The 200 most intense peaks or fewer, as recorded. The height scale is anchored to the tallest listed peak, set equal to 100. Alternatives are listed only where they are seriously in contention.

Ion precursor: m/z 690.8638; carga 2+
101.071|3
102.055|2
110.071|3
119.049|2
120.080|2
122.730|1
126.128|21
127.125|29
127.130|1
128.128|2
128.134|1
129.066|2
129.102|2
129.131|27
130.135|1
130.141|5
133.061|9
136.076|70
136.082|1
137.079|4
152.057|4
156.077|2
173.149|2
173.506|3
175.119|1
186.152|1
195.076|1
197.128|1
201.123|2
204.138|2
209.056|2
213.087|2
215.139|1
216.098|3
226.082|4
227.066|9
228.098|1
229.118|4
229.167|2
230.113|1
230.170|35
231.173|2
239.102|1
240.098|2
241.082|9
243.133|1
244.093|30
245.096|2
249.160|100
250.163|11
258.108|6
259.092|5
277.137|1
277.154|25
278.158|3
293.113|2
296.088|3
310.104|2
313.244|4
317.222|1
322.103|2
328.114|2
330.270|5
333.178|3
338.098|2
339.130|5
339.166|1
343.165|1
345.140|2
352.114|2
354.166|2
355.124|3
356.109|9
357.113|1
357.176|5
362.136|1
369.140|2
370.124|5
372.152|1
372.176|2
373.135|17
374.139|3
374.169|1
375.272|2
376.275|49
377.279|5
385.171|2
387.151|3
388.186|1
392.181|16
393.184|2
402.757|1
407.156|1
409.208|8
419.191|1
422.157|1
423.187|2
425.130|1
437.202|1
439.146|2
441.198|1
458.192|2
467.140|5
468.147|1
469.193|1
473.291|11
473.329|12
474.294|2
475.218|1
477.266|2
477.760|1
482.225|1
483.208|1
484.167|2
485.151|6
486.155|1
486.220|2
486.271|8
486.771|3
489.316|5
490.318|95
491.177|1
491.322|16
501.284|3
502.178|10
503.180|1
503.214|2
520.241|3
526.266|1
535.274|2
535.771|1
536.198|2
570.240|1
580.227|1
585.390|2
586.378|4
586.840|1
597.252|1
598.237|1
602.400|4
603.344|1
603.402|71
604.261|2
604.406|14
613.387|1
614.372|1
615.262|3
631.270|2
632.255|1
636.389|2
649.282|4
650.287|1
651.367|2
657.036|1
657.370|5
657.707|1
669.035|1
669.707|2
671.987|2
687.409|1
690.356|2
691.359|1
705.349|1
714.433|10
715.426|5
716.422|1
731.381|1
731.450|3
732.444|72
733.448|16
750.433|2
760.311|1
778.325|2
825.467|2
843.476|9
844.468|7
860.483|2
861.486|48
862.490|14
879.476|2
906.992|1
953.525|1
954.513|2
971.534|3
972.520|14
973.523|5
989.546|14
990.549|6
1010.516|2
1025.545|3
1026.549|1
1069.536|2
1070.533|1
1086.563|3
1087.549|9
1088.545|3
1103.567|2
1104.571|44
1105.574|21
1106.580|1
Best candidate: YIDQEELNK(tmt)
Confidence in the match: 0.99
Next best: nothing close
Mods: a TMT 6/10/11-plex tag on K9
Molecular formula: C58[13C]4H98N13[15N]O21
Monoisotopic mass: 1379.7136 Da
Precursor error: -0.4 ppm
Explained intensity: 81%
Bonds covered: 7 of 8
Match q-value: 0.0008
Observed mass: 1379.713 Da
Labelled peaks: [(249.160, "a2"), (490.318, "y2"), (732.444, "y4"), (603.402, "y3"), (136.076, "immonium Y"), (376.275, "y1"), (861.486, "y5"), (1104.571, "y7"), (230.170, "tag ion"), (244.093, "int(DQ)"), (127.125, "reporter"), (129.131, "reporter"), (277.154, "b2"), (126.128, "reporter"), (1105.574, "y7 M+1"), (373.135, "int(DQE)"), (491.322, "y2 M+1"), (733.448, "y4 M+1"), (392.181, "b3"), (862.490, "y5 M+1"), (604.406, "y3 M+1"), (972.520, "y6-NH3"), (989.546, "y6"), (473.291, "y2-NH3"), (250.163, "a2 M+1"), (714.433, "y4-H2O"), (502.178, "int(DQEE)"), (843.476, "y5-H2O"), (1087.549, "y7-NH3"), (241.082, "int(EE-H2O)"), (486.271, "y6-H2O(2+)"), (844.468, "y5-NH3"), (258.108, "int(QE)"), (990.549, "y6 M+1"), (377.279, "y1 M+1"), (259.092, "int(EE)"), (357.176, "int(IDQ)"), (973.523, "y6-NH3 M+1"), (130.141, "reporter"), (649.282, "b5"), (137.079, "immonium Y M+1"), (229.118, "int(ID)"), (586.378, "y3-NH3"), (387.151, "int(QEE)"), (101.071, "immonium Q"), (1086.563, "y7-H2O"), (520.241, "b4"), (971.534, "y6-H2O"), (278.158, "b2 M+1"), (1088.545, "y7-NH3 M+1"), (216.098, "int(DQ-CO)"), (355.124, "int(DQE-H2O)"), (374.139, "int(DQE) M+1"), (486.771, "y6-H2O(2+) M+1"), (240.098, "int(QE-H2O)"), (245.096, "int(DQ) M+1"), (102.055, "immonium E"), (231.173, "tag ion M+1"), (354.166, "int(EEL-H2O)"), (128.128, "reporter"), (393.184, "b3 M+1"), (369.140, "int(QEE-H2O)"), (474.294, "y2-NH3 M+1"), (486.220, "int(IDQE)"), (372.176, "int(EEL)"), (778.325, "b6"), (631.270, "b5-H2O"), (201.123, "int(ID-CO)"), (585.390, "y3-H2O"), (503.214, "b4-NH3"), (127.130, "reporter"), (1106.580, "y7 M+2"), (128.134, "reporter"), (760.311, "b6-H2O"), (503.180, "int(DQEE) M+1"), (230.113, "int(QE-CO)"), (130.135, "reporter"), (243.133, "int(EL)"), (374.169, "b3-H2O"), (650.287, "b5 M+1"), (215.139, "int(EL-CO)"), (632.255, "b5-NH3")]

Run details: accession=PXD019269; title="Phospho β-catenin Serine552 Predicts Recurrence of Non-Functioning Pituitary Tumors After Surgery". organism=Homo sapiens. Sample conditions: material: pituitary tumour tissue; clinical group: non-functioning pituitary tumour; extract: TiO2 phosphopeptide enrichment; tmt channels: non-invasive/non-recurrent (126), invasive (127, 129), recurrent (130); fraction: bRPLC fraction 5. The proteins were cleaved with trypsin. Fragmentation by HCD; spectra measured on LTQ Orbitrap.